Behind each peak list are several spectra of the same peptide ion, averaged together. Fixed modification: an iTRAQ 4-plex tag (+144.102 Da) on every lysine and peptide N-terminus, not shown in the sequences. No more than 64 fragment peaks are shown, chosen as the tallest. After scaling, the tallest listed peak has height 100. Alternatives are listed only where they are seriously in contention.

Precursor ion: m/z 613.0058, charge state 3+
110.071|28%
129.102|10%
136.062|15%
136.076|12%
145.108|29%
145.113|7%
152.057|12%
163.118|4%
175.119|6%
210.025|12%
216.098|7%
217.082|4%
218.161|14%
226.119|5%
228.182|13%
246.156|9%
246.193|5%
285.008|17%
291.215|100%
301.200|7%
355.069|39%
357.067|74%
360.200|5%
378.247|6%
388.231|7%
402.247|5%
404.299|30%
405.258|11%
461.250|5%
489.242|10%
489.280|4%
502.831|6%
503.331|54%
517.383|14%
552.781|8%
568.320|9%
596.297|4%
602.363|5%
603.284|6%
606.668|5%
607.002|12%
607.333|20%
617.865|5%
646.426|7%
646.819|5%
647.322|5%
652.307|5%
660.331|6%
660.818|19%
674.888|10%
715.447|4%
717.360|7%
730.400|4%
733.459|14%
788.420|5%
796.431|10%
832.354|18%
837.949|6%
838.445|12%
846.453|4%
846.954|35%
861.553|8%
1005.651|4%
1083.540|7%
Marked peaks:
* 291.215 = y(1)
* 404.299 = y(2)
* 517.383 = y(3)
* 646.426 = y(4)
* 733.459 = y(5)
* 1005.651 = y(6)
* 503.331 = y(6)(2+)
* 617.865 = y(8)(2+)
* 674.888 = y(9)(2+)
* 796.431 = y(11)(2+)
* 246.156 = b(1)
* 360.200 = b(2)
* 489.242 = b(3)
* 603.284 = b(4)
* 832.354 = b(6)
* 552.781 = b(7)(2+)
* 596.297 = b(8)(2+)
* 660.818 = b(9)(2+)
* 717.360 = b(10)(2+)
* 715.447 = y(5)-H2O
* 730.400 = y(10)-H2O(2+)
* 652.307 = b(9)-NH3(2+)
* 218.161 = a(1)
* 461.250 = a(3)
* 607.002 = parent-H2O(3+)
* 607.333 = parent-NH3(3+)
* 217.082 = int SE
* 388.231 = int DK
* 489.280 = int KSE
* 602.363 = int KSEL
* 145.108 = intact tag
Call: TNENNDKSELIK
How sure: 99%
Formula: C69[13C]9H133N20[15N]3O27; Bonds covered: 10 of 11; Protein: Serine-repeat antigen protein 5 (SERA5, Q9TY95); Position in protein: 418-429; Order taken from the database: N5-D6

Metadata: Sample: Plasmodium falciparum. For these spectra the fragmentation method was HCD.